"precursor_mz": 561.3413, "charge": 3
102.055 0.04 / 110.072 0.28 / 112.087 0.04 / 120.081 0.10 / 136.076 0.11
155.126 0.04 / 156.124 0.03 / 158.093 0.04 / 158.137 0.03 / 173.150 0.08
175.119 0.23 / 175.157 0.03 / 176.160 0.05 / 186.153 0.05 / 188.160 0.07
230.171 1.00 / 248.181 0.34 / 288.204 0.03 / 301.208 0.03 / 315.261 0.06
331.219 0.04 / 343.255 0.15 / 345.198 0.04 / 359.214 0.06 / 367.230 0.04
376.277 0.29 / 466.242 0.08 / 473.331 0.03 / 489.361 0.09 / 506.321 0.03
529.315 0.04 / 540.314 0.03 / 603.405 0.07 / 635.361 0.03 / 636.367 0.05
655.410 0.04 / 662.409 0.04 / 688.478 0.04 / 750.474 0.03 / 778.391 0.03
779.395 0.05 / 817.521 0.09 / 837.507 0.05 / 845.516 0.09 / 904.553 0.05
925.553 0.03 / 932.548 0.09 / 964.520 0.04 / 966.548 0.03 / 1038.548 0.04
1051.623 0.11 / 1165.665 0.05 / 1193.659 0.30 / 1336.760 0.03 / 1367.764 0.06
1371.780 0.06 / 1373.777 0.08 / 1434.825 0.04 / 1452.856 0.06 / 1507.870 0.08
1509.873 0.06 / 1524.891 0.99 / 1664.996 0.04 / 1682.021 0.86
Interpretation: (tmt)-EK(tmt)ESFNLK(tmt) - high
Modifications: a TMT 6/10/11-plex tag on the N-terminus, a TMT 6/10/11-plex tag on K2 and a TMT 6/10/11-plex tag on K8; Calculated mass: 1681.0019 Da; Mass error: +0.1 ppm; Explained intensity: 48%; Bonds covered: 7 of 7; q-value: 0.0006; Protein match: E3 ubiquitin-protein ligase BRE1B (RNF40, O75150); Position in protein: 899-906; Order not shown by the fragments: none
Identified fragments: {"cleaved tag": 230.171, "prec": 1682.021, "b6": 1193.659, "y1": 376.277, "immonium F": 120.081, "b3": 845.516, "y2": 489.361, "a3": 817.521, "b4": 932.548, "y3": 603.405, "b1": 359.214, "a4": 904.553, "a6": 1165.665, "y5": 837.507, "a2": 688.478, "y7++": 662.409, "a1": 331.219, "y4-NH3++": 367.230, "immonium E": 102.055, "y6": 966.548, "b5++": 540.314, "y4": 750.474}

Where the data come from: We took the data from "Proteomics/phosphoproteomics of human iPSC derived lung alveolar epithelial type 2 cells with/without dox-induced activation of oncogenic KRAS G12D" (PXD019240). Species: Homo sapiens. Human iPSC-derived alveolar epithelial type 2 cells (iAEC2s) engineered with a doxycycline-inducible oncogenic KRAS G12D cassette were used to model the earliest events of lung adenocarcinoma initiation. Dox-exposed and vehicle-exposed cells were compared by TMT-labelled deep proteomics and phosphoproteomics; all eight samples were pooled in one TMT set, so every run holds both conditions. The sample: strain: iPSC line with NKX2-1 GFP and SFTPC tdTomato reporters; material: iPSC-derived alveolar epithelial type 2 cells; genotype: doxycycline-inducible KRAS G12D in AAVS1; extract: whole proteome; tmt mix: doxycycline vs vehicle. Enzyme: trypsin. Acquisition instrument: Q Exactive HF-X. Where isotope peaks gave a fragment's charge, it was converted to its singly charged m/z.